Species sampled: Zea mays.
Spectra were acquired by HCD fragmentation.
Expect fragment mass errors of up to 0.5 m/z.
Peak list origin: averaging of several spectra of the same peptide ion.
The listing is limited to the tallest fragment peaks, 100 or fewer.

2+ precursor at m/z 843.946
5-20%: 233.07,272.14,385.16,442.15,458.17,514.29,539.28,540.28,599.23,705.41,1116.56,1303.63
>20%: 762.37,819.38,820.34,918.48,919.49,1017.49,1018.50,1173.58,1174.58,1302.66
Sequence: AAIEEGVVVGGGC[Carbamidomethyl]SLLR
Confidence in the match: confident, 99%
Also possible: none
Modifications: carbamidomethylation on C13
Chemical formula: C71H123N21O24S
Explained intensity: 88%
Labelled peaks:
- b4, 385.16
- b5, 514.29
- y6, 705.41
- y7, 762.37
- y8, 819.38
- y8 iso1, 820.34
- y9, 918.48
- y9 iso1, 919.49
- y10, 1017.49
- y10 iso1, 1018.50
- y11, 1116.56
- y12, 1173.58
- y12 iso1, 1174.58
- y13, 1302.66
- y13 iso1, 1303.63